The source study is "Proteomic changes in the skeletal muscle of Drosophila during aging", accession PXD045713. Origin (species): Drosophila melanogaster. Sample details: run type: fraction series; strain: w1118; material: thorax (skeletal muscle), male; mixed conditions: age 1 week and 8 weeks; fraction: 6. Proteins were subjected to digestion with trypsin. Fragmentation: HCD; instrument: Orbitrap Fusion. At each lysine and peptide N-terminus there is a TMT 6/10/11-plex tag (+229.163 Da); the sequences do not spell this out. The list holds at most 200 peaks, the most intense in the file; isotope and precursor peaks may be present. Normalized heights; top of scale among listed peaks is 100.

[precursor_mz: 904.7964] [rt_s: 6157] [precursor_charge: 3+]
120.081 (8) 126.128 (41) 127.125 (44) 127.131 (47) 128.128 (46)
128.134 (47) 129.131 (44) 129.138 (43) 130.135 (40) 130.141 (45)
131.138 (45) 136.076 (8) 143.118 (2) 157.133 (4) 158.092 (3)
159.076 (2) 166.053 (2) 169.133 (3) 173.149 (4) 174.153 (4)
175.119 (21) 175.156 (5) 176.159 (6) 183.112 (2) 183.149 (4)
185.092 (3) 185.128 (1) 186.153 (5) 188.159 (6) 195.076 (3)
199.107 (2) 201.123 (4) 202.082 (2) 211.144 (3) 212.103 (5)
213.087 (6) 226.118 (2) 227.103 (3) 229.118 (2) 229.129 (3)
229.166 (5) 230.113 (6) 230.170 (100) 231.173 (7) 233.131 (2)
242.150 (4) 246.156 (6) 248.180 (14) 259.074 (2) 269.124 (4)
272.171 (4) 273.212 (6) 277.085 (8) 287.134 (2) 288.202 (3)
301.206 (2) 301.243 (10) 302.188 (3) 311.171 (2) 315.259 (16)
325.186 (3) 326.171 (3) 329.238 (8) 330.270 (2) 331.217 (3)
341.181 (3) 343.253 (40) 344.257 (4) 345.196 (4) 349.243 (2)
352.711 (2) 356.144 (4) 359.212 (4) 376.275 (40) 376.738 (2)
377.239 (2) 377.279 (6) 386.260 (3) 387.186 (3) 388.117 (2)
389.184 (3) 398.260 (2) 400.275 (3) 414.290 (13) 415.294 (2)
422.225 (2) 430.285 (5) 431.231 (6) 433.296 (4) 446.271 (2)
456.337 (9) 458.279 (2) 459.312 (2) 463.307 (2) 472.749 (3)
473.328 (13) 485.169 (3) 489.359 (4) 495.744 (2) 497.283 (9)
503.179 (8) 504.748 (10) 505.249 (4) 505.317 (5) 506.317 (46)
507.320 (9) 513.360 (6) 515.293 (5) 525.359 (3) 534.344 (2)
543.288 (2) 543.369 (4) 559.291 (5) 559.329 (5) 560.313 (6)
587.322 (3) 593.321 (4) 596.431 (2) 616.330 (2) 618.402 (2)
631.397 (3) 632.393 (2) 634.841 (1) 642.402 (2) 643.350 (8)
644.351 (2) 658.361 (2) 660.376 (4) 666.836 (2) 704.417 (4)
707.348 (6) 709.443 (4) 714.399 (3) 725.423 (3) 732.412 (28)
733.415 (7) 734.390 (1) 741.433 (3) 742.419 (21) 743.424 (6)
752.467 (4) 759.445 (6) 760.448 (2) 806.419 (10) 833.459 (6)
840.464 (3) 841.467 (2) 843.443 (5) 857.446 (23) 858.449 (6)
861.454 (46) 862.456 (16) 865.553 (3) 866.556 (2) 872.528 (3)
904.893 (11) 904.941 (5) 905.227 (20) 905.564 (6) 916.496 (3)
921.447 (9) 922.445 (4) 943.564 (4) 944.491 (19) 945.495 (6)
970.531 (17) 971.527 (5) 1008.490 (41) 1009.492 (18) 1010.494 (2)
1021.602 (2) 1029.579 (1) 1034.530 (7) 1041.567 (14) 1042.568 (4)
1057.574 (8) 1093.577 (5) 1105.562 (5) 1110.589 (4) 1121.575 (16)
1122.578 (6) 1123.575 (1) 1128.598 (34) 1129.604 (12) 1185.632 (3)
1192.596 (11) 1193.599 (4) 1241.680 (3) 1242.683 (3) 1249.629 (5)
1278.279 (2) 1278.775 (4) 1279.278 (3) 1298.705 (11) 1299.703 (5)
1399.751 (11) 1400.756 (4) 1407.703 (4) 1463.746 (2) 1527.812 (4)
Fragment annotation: 230.17 whole tag | 127.13 reporter | 128.13 reporter | 128.13 reporter | 506.32 b2 | 861.45 b5 | 130.14 reporter | 131.14 reporter | 127.13 reporter | 129.13 reporter | 129.14 reporter | 1008.49 b6 | 126.13 reporter | 130.14 reporter | 343.25 b1 | 1128.60 y11-64 | 732.41 b4 | 857.45 y8-64 | 175.12 y1 | 742.42 y7-64 | 944.49 b6-64 | 1009.49 b6 isotope | 970.53 y9-64 | 1121.58 b7 | 315.26 a1 | 862.46 b5 isotope | 1041.57 y10-64 | 1129.60 y11-64 isotope | 1192.60 y11 | 1399.75 y14-64 | 1298.71 y13-64 | 806.42 y7 | 507.32 b2 isotope | 921.45 y8 | 1057.57 b7-64 | 136.08 imm. Y | 643.35 y6-64 | 503.18 int(PEEM[Oxidation]) | 231.17 whole tag isotope | 733.42 b4 isotope | 1034.53 y9 | 833.46 a5 | 743.42 y7-64 isotope | 858.45 y8-64 isotope | 945.50 b6-64 isotope | 246.16 y2 | 1122.58 b7 isotope | 560.31 y5 | 707.35 y6 | 971.53 y9-64 isotope | 843.44 b5-18 | 1249.63 b8 | 1093.58 a7 | 1299.70 y13-64 isotope | 1105.56 y10 | 356.14 int(PEE) | 1527.81 y15-64 | 1193.60 y11 isotope | 344.26 b1 isotope | 269.12 int(QTG-18) | 1042.57 y10-64 isotope | 1407.70 b10 | 922.45 y8 isotope | 704.42 a4 | 1400.76 y14-64 isotope | 1185.63 b8-64 | 1242.68 y12-64 isotope | 1241.68 y12-64 | 714.40 b4-18 | 387.19 int(SAID) | 389.18 int(M[Oxidation]IQ) | 158.09 y1-17 | 229.13 y2-17 | 543.29 y5-17 | 1463.75 y14 | 446.27 y4 | 644.35 y6-64 isotope | 1010.49 b6 2nd isotope | 287.13 int(QTG) | 1123.58 b7 2nd isotope
Assignment: IYPEEM[Oxidation]IQTGISAIDVM[Oxidation]NSIAR (prob. 0.99)
Modified residues: oxidation on M6 and oxidation on M17
Explained intensity: 71%
Neutral mass: 2711.367 Da